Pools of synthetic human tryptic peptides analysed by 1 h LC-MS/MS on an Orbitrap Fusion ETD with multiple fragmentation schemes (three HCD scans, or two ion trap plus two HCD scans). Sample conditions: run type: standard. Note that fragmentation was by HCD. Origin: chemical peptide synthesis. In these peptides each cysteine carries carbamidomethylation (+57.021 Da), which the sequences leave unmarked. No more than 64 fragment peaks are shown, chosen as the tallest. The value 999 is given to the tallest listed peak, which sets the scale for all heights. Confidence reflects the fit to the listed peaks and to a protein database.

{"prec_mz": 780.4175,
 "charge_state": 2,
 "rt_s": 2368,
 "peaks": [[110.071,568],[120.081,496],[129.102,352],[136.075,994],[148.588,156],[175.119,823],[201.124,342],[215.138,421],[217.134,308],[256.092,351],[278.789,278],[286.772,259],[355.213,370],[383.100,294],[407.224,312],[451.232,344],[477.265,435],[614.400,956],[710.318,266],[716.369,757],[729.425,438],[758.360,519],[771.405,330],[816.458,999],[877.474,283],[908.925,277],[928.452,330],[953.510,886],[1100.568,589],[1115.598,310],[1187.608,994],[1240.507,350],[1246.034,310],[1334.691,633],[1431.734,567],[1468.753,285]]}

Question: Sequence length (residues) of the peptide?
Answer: Residues: 13.

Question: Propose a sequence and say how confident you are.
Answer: KPFSFHSDLVLNR
Est. probability: 99%

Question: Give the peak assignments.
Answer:
175.119: y1
614.400: y5
729.425: y6
816.458: y7
953.510: y8
477.265: y8^2
1100.568: y9
1187.608: y10
1334.691: y11
1431.734: y12
716.369: y12^2
355.213: b3-H2O
771.405: precursor-H2O^2
110.071: Imm-H
120.081: Imm-F

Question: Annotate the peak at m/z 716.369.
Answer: That peak, m/z 716.369, is y12^2: the last 12 residues (PFSFHSDLVLNR), charge 2+.

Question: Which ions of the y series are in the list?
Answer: y1, y5, y6, y7, y8, y9, y10, y11 and y12.

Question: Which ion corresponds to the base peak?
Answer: The signal at m/z 816.458 corresponds to y7, namely the last 7 residues (SDLVLNR), charge 1+.